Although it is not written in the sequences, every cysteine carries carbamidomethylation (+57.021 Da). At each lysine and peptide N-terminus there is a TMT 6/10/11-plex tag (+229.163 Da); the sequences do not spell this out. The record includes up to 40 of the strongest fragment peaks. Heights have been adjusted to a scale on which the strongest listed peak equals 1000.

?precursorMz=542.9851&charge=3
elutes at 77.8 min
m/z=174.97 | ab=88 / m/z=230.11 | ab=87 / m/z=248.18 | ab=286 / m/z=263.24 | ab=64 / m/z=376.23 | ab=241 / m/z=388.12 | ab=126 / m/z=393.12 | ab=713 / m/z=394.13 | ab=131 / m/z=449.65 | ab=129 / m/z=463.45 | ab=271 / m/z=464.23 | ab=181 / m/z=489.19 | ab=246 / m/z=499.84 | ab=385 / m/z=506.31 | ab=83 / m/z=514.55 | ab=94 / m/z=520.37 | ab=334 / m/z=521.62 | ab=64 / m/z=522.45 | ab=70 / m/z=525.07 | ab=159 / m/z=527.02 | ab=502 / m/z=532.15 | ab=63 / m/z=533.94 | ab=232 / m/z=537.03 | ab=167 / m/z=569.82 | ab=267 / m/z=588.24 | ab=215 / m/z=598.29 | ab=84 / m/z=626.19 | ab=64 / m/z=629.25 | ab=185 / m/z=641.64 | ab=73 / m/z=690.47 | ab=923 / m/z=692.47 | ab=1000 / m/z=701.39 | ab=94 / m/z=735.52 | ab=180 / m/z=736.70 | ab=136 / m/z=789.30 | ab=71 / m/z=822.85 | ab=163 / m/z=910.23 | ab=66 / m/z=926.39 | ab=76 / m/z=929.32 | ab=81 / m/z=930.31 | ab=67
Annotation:
- 376.23: y_1 +K
- 489.19: y_2 +L
- 588.24: y_3 +V
- 701.39: y_4 +L
- 499.84: y_6++ +CH
- 629.25: b_4
- 789.30: b_5 +C
- 926.39: b_6 +H
- 463.45: b_6++
- 520.37: b_7++ +L
- 569.82: b_8++ +V
- 626.19: b_9++ +L
- 537.03: prec-H2O+++
Assignment: VQGDCHLVLK [0.99]
PTMs: only the fixed ones
Calculated monoisotopic mass: 1625.9329 Da
Bond coverage: 6 of 9
Protein match: BAI1-associated protein 3 (Baiap3, Q80TT2)
Precursor neutral mass: 1625.933 Da

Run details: The study's record names Homo sapiens and Mus musculus. Recorded for this sample: material: hippocampus; tmt channels: Ubqln2 knockout and wild type littermates mixed; method: TMT10-plex SPS-MS3, Orbitrap Fusion; fraction: 9. Protease for the digest: trypsin. The technique used to fragment the peptides was CID. Fragments were measured at unit resolution, so match them within 0.5 m/z.